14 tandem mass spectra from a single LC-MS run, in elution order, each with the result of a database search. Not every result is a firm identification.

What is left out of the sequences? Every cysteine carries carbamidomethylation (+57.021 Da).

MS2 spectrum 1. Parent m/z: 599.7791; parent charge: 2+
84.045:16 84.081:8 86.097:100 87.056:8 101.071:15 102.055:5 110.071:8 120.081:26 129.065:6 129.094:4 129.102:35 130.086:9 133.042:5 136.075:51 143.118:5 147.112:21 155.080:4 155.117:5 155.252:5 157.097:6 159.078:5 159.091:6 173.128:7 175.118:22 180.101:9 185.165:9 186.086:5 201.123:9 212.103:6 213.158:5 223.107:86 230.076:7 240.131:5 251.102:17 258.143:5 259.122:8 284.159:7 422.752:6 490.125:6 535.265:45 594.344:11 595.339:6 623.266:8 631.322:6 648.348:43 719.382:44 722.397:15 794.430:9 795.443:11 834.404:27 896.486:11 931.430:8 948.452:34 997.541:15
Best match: SYNDAISCLR
Estimated probability: 99%
Could also be: none
PTMs: only the fixed ones
Chemical formula: C49H79N15O18S
Share of listed intensity explained: 60%
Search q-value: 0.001
Species: Paramecium tetraurelia
Residues the ladder does not order: S1-Y2, S7-L9
Identified fragments: 86.097 Imm-L/I | 87.056 Imm-N | 133.042 Imm-C(cam) | 136.075 Imm-Y | 173.128 int(IS-CO) | 175.118 y(1) | 201.123 int(IS) | 223.107 a(2) | 230.076 int(ND) | 251.102 b(2) | 535.265 y(4) | 631.322 y(5)-NH3 | 648.348 y(5) | 719.382 y(6) | 834.404 y(7) | 931.430 y(8)-NH3 | 948.452 y(8)

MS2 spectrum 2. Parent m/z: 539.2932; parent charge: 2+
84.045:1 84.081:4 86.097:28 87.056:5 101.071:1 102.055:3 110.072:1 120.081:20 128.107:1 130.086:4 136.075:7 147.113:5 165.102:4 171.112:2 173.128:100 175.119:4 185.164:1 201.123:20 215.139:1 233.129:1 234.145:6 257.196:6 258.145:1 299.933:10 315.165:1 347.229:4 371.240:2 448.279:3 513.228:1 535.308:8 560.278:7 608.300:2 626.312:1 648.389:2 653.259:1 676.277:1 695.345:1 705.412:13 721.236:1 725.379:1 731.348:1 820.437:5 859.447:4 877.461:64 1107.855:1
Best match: SLGDGLSTISK
Estimated probability: 99%
Could also be: none
PTMs: none
Chemical formula: C45H80N12O18
Share of listed intensity explained: 76%
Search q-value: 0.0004
Residues the ladder does not order: S1-L2
Identified fragments: 84.081 Imm-K-NH3 | 86.097 Imm-L/I | 130.086 y(1)-NH3 | 147.113 y(1) | 171.112 int(LG) | 173.128 a(2) | 201.123 b(2) | 215.139 int(TI) | 234.145 y(2) | 258.145 b(3) | 347.229 y(3) | 448.279 y(4) | 535.308 y(5) | 648.389 y(6) | 705.412 y(7) | 731.348 b(8) | 820.437 y(8) | 859.447 y(9)-H2O | 877.461 y(9)

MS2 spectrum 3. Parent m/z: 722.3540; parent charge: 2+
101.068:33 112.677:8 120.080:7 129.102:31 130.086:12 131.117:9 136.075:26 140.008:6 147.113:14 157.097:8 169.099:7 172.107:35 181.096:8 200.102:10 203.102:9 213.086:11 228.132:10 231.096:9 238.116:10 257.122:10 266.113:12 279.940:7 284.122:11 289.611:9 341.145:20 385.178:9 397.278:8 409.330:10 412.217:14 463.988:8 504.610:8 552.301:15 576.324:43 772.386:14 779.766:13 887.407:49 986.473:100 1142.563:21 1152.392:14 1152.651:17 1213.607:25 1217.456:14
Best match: ETAGVVDGYYLEK
Estimated probability: 99%
Could also be: none
PTMs: none
Chemical formula: C65H98N14O23
Share of listed intensity explained: 54%
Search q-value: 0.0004
Residues the ladder does not order: E1-T2, G4-V5, G8-Y9, Y10-E12
Identified fragments: 129.102 y(1)-H2O | 130.086 y(1)-NH3 | 136.075 Imm-Y | 147.113 y(1) | 157.097 int(GV) | 203.102 a(2) | 213.086 b(2)-H2O | 228.132 int(AGV) | 231.096 b(2) | 284.122 b(3)-H2O | 341.145 b(4)-H2O | 552.301 y(4) | 772.386 y(6) | 887.407 y(7) | 986.473 y(8) | 1142.563 y(10) | 1213.607 y(11)

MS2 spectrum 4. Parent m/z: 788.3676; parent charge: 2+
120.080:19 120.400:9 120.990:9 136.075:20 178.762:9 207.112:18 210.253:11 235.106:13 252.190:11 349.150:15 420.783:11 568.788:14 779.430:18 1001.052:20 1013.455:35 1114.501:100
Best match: SFNLTDSSSGYIER
Estimated probability: 90%
Could also be: none
PTMs: none
Chemical formula: C67H102N18O26
Share of listed intensity explained: 66%
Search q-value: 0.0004
Species: Paramecium tetraurelia
Residues the ladder does not order: S1-F2, D6-R14
Identified fragments: 120.080 Imm-F | 136.075 Imm-Y | 207.112 a(2) | 235.106 b(2) | 349.150 b(3) | 1013.455 y(9) | 1114.501 y(10)

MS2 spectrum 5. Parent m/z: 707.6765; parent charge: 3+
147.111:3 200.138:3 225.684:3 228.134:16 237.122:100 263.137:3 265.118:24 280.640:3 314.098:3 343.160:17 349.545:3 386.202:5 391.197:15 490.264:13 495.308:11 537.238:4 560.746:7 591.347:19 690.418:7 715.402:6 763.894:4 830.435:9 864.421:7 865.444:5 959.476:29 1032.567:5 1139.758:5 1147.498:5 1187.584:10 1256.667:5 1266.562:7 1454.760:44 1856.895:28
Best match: TYEDSAPTSHNIDVPFVTK
Estimated probability: 90%
Could also be: none
PTMs: none
Chemical formula: C94H141N23O33
Share of listed intensity explained: 66%
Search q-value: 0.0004
Residues the ladder does not order: T1-Y2, D4-A6, P7-T8, S9-H10, N11-D13, P15-T18
Identified fragments: 147.111 y(1) | 200.138 int(NI-CO) | 228.134 int(NI) | 237.122 a(2) | 265.118 b(2) | 343.160 int(NID) | 537.238 int(PTSHN) | 591.347 y(5) | 690.418 y(6) | 864.421 y(16)^2 | 1032.567 y(9) | 1256.667 y(11) | 1454.760 y(13) | 1856.895 y(17)

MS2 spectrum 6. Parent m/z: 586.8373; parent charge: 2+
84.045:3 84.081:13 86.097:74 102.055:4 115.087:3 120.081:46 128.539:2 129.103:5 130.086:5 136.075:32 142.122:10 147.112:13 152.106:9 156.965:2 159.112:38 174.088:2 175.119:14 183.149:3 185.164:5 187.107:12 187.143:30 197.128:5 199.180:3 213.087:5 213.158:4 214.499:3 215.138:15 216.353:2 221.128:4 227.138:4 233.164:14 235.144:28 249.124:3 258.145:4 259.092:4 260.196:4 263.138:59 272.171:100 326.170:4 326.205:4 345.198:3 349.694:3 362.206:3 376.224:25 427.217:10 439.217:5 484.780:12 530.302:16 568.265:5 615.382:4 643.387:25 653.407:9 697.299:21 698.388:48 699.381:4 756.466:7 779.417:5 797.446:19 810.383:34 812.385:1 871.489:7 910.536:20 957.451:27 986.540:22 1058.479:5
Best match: YVIVPITDPR
Estimated probability: 99%
Could also be: none
PTMs: none
Chemical formula: C55H89N13O15
Share of listed intensity explained: 48%
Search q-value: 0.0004
Residues the ladder does not order: Y1-V2, P5-D8
Identified fragments: 86.097 Imm-L/I | 136.075 Imm-Y | 175.119 y(1) | 185.164 int(VI-CO) | 197.128 int(VP) | 213.087 int(DP) | 213.158 int(VI) | 235.144 a(2) | 263.138 b(2) | 272.171 y(2) | 349.694 y(6)^2 | 376.224 b(3) | 427.217 int(PITD) | 698.388 y(6) | 797.446 y(7) | 910.536 y(8)
Probably mixed in: LTFLEEYEK (2+, m/z 586.30): 147.112 y(1) | 215.138 b(2) | 362.206 b(3) | 439.217 y(3) | 697.299 y(5) | 810.383 y(6) | 957.451 y(7)

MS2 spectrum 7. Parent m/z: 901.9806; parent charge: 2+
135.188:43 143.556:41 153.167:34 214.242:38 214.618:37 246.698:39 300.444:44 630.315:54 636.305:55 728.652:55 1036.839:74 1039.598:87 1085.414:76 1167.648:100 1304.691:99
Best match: ELNAAHQALDLLNQPR
Estimated probability: 60%
Could also be: none
Identified fragments: 636.305 b(6) | 1039.598 y(9) | 1167.648 y(10) | 1304.691 y(11)

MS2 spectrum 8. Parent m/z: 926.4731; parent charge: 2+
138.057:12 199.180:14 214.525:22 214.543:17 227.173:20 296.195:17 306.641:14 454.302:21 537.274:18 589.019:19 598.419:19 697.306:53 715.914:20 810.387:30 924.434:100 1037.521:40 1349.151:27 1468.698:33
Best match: ILSASTNQLNLCSFQR
Estimated probability: 90%
Could also be: none
PTMs: only the fixed ones
Chemical formula: C78H130N24O26S
Share of listed intensity explained: 59%
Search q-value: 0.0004
Residues the ladder does not order: S3-Q8, S13-R16
Identified fragments: 199.180 a(2) | 227.173 b(2) | 296.195 b(3)-H2O | 537.274 y(4) | 697.306 y(5) | 810.387 y(6) | 924.434 y(7) | 1037.521 y(8)

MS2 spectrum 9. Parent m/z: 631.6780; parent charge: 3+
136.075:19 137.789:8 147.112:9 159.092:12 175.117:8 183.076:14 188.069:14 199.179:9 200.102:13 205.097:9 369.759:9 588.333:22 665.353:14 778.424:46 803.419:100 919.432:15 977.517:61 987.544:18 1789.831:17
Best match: AQGLSHIAQAISQAEQLK
Estimated probability: 90%
Could also be: none
PTMs: none
Chemical formula: C81H137N25O27
Share of listed intensity explained: 68%
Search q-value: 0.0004
Species: Paramecium tetraurelia
Residues the ladder does not order: A1-Q2, G3-A8, S12-Q13, A14-L17
Identified fragments: 147.112 y(1) | 183.076 b(2)-NH3 | 200.102 b(2) | 588.333 y(5) | 778.424 b(8) | 803.419 y(7) | 977.517 b(10) | 987.544 y(9)

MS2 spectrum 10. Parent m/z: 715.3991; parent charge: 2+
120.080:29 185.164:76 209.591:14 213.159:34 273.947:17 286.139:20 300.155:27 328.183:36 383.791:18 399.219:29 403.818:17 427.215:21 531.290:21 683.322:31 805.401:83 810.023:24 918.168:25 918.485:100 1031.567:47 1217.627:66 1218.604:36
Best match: IVDALISDLQSQK
Estimated probability: 90%
Could also be: none
PTMs: none
Chemical formula: C62H108N16O22
Share of listed intensity explained: 67%
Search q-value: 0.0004
Species: Paramecium tetraurelia
Residues the ladder does not order: I1-V2, S7-K13
Identified fragments: 185.164 a(2) | 213.159 b(2) | 286.139 int(VDA) | 300.155 int(DAL) | 328.183 b(3) | 399.219 b(4) | 805.401 y(7) | 918.485 y(8) | 1031.567 y(9) | 1217.627 y(11)

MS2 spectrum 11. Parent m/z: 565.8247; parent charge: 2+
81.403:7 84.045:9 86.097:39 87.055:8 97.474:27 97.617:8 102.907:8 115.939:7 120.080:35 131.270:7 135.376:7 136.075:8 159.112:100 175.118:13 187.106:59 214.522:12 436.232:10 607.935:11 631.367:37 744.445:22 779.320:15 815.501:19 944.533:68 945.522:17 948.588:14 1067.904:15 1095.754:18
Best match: SVEALTELIR
Estimated probability: 90%
Could also be: none
PTMs: none
Chemical formula: C49H87N13O17
Share of listed intensity explained: 61%
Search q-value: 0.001
Residues the ladder does not order: S1-V2, T6-I9
Identified fragments: 84.045 Imm-E-H2O | 86.097 Imm-L/I | 159.112 a(2) | 175.118 y(1) | 187.106 b(2) | 631.367 y(5) | 744.445 y(6) | 815.501 y(7) | 944.533 y(8)

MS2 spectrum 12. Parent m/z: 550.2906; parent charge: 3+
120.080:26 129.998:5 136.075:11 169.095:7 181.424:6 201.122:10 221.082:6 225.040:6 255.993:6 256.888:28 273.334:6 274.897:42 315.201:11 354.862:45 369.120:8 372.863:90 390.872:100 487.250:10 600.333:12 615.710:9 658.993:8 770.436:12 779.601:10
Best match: VTAYEPAFGIIGDPAK
Estimated probability: 90%
Could also be: none
PTMs: none
Chemical formula: C77H117N17O23
Share of listed intensity explained: 19%
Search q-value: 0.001
Residues the ladder does not order: V1-T2, A3-F8, G9-I10, G12-D13, P14-K16
Identified fragments: 120.080 Imm-F | 136.075 Imm-Y | 201.122 b(2) | 315.201 y(3) | 487.250 y(5) | 600.333 y(6) | 770.436 y(8)

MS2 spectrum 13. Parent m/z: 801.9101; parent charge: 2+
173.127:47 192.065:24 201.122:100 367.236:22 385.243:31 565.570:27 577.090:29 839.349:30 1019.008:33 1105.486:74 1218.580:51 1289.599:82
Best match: SIIAIDDDLEEIEK
Estimated probability: 90%
Could also be: none
PTMs: none
Chemical formula: C69H115N15O28
Share of listed intensity explained: 74%
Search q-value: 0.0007
Species: Paramecium tetraurelia
Residues the ladder does not order: S1-I2, D6-K14
Identified fragments: 173.127 a(2) | 201.122 b(2) | 367.236 b(4)-H2O | 385.243 b(4) | 1105.486 y(9) | 1218.580 y(10) | 1289.599 y(11)

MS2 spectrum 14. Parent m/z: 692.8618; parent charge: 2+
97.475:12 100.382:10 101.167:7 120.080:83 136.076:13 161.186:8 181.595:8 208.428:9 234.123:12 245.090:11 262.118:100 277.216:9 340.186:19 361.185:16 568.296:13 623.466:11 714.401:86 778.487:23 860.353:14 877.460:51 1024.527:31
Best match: FNVFYPELIDK
Estimated probability: 90%
Could also be: none
PTMs: none
Chemical formula: C68H97N13O18
Share of listed intensity explained: 80%
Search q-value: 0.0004
Species: Paramecium tetraurelia
Residues the ladder does not order: F1-N2, P6-K11
Identified fragments: 120.080 Imm-F | 136.076 Imm-Y | 234.123 a(2) | 245.090 b(2)-NH3 | 262.118 b(2) | 340.186 int(PEL) | 361.185 b(3) | 568.296 int(PELID) | 714.401 y(6) | 877.460 y(7) | 1024.527 y(8)

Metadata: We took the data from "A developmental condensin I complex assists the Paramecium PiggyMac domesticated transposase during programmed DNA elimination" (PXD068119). Taxon: Paramecium tetraurelia. The protease here was trypsin. Run on timsTOF Pro 2.